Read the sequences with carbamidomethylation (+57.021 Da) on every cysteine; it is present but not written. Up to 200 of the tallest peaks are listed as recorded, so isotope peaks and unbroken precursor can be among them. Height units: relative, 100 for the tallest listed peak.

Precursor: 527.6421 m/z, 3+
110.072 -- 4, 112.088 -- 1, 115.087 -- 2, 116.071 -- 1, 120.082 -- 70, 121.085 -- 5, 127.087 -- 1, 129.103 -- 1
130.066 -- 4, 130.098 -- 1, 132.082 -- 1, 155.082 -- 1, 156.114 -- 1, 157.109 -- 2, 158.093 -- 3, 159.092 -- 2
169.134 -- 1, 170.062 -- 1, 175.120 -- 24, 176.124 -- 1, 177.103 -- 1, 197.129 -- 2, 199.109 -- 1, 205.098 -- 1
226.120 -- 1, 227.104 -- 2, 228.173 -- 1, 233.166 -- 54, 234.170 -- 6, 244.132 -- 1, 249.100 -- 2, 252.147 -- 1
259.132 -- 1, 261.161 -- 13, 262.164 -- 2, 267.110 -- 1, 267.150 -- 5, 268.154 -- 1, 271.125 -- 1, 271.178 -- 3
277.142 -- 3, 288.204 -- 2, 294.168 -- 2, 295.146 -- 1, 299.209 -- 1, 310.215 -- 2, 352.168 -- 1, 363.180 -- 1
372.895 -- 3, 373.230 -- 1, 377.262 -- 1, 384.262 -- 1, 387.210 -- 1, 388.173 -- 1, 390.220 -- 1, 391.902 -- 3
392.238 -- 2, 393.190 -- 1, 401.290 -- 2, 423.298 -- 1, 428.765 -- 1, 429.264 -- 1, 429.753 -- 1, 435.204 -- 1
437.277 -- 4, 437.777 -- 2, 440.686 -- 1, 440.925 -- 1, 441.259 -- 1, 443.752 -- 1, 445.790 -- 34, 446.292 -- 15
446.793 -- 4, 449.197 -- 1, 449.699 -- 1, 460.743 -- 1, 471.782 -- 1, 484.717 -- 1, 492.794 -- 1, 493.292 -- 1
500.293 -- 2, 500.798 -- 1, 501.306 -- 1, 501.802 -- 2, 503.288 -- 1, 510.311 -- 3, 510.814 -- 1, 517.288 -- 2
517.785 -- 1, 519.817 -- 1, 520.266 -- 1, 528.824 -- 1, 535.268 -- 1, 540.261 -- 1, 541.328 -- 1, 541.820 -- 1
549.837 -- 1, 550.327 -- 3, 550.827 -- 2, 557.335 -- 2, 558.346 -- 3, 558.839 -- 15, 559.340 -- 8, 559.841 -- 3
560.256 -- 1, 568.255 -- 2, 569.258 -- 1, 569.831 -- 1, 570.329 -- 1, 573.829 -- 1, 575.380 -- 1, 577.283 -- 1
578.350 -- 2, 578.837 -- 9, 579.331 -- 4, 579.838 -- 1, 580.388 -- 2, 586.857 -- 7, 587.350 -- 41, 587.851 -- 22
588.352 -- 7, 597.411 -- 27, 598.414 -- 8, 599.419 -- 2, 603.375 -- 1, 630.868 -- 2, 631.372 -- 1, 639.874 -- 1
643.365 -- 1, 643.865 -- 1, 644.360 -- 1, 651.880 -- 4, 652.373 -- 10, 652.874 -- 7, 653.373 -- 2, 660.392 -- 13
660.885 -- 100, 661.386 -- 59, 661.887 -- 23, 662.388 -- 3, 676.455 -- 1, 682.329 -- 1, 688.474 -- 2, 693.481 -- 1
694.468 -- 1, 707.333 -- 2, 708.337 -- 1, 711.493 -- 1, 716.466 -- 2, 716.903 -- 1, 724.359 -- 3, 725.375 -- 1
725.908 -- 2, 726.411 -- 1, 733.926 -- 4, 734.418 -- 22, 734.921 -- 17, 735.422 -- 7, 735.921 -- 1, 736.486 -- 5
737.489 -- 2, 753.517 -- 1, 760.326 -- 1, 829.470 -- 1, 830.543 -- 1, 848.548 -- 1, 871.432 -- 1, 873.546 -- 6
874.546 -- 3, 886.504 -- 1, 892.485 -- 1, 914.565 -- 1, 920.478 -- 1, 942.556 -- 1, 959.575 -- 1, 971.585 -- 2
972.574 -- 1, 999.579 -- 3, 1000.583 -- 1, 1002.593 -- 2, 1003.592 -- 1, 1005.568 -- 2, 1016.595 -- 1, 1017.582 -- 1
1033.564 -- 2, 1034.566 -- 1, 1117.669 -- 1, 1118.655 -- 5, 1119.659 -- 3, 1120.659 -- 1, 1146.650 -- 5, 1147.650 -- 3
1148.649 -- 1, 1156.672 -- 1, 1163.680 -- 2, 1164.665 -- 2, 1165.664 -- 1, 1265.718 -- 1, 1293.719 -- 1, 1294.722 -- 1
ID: LFFGPQ[+0.9840]HRPVILR [99%]
Mods: deamidation on Q6
Elemental formula: C76H117N21O16
Calculated mass: 1579.8987 Da
Precursor mass error: +3.6 ppm
Explained intensity: 80%
Species: Homo sapiens
Identified fragments: [(175.120, "y1"), (288.204, "y2"), (401.290, "y3"), (597.411, "y5"), (299.209, "y5 2+"), (753.517, "y6"), (377.262, "y6 2+"), (445.790, "y7 2+"), (510.311, "y8 2+"), (558.839, "y9 2+"), (587.350, "y10 2+"), (391.902, "y10 3+"), (660.885, "y11 2+"), (440.925, "y11 3+"), (734.418, "y12 2+"), (261.161, "b2"), (1293.719, "b11"), (157.109, "y1-H2O"), (158.093, "y1-NH3"), (271.178, "y2-NH3"), (384.262, "y3-NH3"), (580.388, "y5-NH3"), (736.486, "y6-NH3"), (873.546, "y7-NH3"), (437.277, "y7-NH3 2+"), (1002.593, "y8-NH3"), (501.802, "y8-NH3 2+"), (550.327, "y9-NH3 2+"), (1156.672, "y10-NH3"), (578.837, "y10-NH3 2+"), (652.373, "y11-NH3 2+"), (725.908, "y12-NH3 2+"), (390.220, "b3-H2O"), (233.166, "a2"), (1265.718, "a11"), (127.087, "int. GP-CO"), (155.082, "int. GP"), (169.134, "int. PV-CO"), (177.103, "int. FG-CO"), (197.129, "int. PV"), (199.109, "int. PQ[+0.9840]-CO"), (205.098, "int. FG"), (227.104, "int. PQ[+0.9840]"), (267.110, "int. Q[+0.9840]H"), (267.150, "int. FF-CO"), (294.168, "int. HR"), (295.146, "int. FF"), (310.215, "int. PVI"), (352.168, "int. FFG"), (423.298, "int. PVIL"), (520.266, "int. PQ[+0.9840]HR"), (110.072, "H immonium"), (112.088, "R-NH3 immonium"), (120.082, "F immonium"), (121.085, "F immonium isotope"), (176.124, "y1 isotope"), (234.170, "a2 isotope"), (262.164, "b2 isotope"), (268.154, "int. FF-CO isotope"), (392.238, "y10 3+ isotope"), (437.777, "y7-NH3 2+ isotope"), (441.259, "y11 3+ isotope"), (446.292, "y7 2+ isotope"), (446.793, "y7 2+ 2nd isotope"), (510.814, "y8 2+ isotope"), (550.827, "y9-NH3 2+ isotope"), (559.340, "y9 2+ isotope"), (559.841, "y9 2+ 2nd isotope"), (587.851, "y10 2+ isotope"), (588.352, "y10 2+ 2nd isotope"), (598.414, "y5 isotope"), (599.419, "y5 2nd isotope"), (652.874, "y11-NH3 2+ isotope"), (653.373, "y11-NH3 2+ 2nd isotope"), (661.386, "y11 2+ isotope"), (661.887, "y11 2+ 2nd isotope"), (662.388, "y11 2+ 3rd isotope"), (726.411, "y12-NH3 2+ isotope"), (734.921, "y12 2+ isotope"), (735.422, "y12 2+ 2nd isotope"), (735.921, "y12 2+ 3rd isotope"), (737.489, "y6-NH3 isotope"), (874.546, "y7-NH3 isotope"), (1003.592, "y8-NH3 isotope"), (1294.722, "b11 isotope")]

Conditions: The sample material stems from Homo sapiens. Protein digestion was performed with trypsin. Fragmentation type: HCD.